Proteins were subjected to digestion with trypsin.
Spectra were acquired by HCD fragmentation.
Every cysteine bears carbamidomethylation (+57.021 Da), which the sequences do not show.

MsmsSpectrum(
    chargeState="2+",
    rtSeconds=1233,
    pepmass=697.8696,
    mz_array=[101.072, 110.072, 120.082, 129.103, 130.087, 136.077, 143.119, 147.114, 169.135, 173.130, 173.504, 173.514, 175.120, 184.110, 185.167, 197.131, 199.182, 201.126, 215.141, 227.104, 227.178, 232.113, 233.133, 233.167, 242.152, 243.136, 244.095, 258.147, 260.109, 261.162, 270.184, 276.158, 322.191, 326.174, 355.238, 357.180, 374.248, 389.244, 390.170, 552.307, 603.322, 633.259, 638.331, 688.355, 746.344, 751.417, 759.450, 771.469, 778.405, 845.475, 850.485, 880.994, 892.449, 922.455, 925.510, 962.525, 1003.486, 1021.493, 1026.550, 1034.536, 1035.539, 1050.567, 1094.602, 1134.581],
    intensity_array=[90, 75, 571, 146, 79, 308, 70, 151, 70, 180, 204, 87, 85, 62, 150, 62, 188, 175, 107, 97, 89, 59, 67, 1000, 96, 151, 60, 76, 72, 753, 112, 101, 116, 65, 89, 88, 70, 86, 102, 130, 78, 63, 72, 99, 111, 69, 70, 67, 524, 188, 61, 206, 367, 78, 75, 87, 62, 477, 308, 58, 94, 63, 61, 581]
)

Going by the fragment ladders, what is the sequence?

Neutral precursor mass: 1393.725 Da, from m/z 697.8696 at charge 2+.

y ladder, read from the C-terminal end, beginning with water plus a proton (19.018):
y1 147.114: +128.096 = K
y2 276.158: +129.044 = E
y3 389.244: +113.086 = L/I
y4 552.307: +163.063 = Y
y6 778.405: +226.098 = a gap consistent with E + P
y7 892.449: +114.044 = N
y8 1021.493: +129.044 = E
y9 1134.581: +113.088 = L/I
Delta mass, final y ion to intact peptide (MH+): 260.15 = a gap consistent with F + L/I

b series, N-terminal end first, starting from the mass of a proton (1.007):
b2 261.162: +260.155 = a gap consistent with F + L/I
b3 374.248: +113.086 = L/I

These steps get as far as [260.155 Da]LEN[226.098 Da]YLEK, leaving the gaps open. Any L could be I.

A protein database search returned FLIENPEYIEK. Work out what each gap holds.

FL weighs 260.152, for the gap of 260.155.
PE weighs 226.095, for the gap of 226.098.
Whole peptide: calculated 1393.713 Da, measured 1393.725.

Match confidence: secure
Fragment assignments:
- 233.167: a2
- 261.162: b2
- 1134.581: y9
- 120.082: imm F
- 778.405: y6
- 1021.493: y8
- 892.449: y7
- 136.077: imm Y
- 199.182: int(LI-CO)
- 243.136: int(IE)
- 147.114: y1
- 129.103: y1-H2O
- 552.307: y4
- 215.141: int(IE-CO)
- 390.170: int(PEY)
- 276.158: y2
- 227.104: int(PE)
- 227.178: int(LI)
- 357.180: int(IEN)
- 389.244: y3
- 130.087: y1-NH3
- 258.147: y2-H2O
- 374.248: b3
- 1003.486: y8-H2O
- 244.095: int(EN)